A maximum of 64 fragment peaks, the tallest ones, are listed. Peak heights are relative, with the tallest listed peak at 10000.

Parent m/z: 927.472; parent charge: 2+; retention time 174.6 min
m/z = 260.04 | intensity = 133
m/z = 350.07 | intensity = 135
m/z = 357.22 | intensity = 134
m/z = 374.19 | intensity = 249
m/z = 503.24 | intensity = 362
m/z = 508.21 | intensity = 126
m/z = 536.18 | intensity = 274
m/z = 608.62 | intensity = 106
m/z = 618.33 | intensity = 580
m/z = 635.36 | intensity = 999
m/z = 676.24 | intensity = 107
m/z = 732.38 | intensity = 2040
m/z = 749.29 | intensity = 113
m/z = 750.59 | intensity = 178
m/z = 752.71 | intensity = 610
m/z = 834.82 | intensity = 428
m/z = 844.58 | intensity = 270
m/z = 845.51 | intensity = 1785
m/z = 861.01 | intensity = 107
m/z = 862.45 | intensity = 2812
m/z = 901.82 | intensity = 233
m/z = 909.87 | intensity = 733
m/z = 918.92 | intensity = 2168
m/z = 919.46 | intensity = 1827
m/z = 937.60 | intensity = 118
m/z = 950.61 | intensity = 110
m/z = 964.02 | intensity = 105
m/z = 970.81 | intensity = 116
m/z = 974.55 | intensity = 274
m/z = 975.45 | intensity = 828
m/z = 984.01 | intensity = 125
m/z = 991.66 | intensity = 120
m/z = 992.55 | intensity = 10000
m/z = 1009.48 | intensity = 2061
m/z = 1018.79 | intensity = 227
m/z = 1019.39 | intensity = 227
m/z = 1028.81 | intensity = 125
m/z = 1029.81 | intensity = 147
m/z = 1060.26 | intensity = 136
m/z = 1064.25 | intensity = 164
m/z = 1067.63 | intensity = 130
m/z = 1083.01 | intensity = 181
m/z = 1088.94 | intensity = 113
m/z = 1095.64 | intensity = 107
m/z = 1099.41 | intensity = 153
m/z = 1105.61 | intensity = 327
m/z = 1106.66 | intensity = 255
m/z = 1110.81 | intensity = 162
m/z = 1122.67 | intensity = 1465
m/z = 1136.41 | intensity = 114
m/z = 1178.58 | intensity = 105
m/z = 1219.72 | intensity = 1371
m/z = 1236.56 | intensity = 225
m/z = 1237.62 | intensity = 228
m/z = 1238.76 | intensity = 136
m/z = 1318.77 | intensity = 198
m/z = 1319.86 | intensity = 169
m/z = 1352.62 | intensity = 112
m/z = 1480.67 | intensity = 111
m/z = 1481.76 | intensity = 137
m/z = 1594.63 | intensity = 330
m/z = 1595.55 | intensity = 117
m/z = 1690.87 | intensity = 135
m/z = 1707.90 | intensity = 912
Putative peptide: ADYWVNIFLNDENLK 99%
Theoretical neutral mass: 1852.8996 Da
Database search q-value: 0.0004
Protein: Uncharacterized protein (dsmv_2412, S7V0X4)
Protein positions: 2-16
Neutral mass: 1852.929 Da
Explained peaks: y3+ 374.19, y4+ 503.24, b4+ 536.18, y5+ 618.33, b5+ 635.36, y6+ or b6-NH3+ 732.38, y13++ 834.82, b7-H2O+ 844.58, y7+ 845.51, b7+ 862.45, y8-H2O+ 974.55, y8-NH3+ 975.45, y8+ 992.55, b8+ 1009.48, b9+ 1122.67, y10+ 1219.72, b10+ 1236.56, b13+ 1594.63, b13+ M+1 1595.55, b14+ 1707.90

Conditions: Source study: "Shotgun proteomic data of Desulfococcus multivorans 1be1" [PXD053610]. This sample is of Desulfococcus multivorans DSM 2059 origin. Sample conditions: strain: 1be1 (DSM 2059); material: cells; extract: whole-cell lysate, tryptic digest (soluble proteins, shotgun). enzyme=trypsin. Measurements were performed with Bruker Daltonics amaZon series as the instrument. Expect fragment mass errors of up to 0.5 m/z.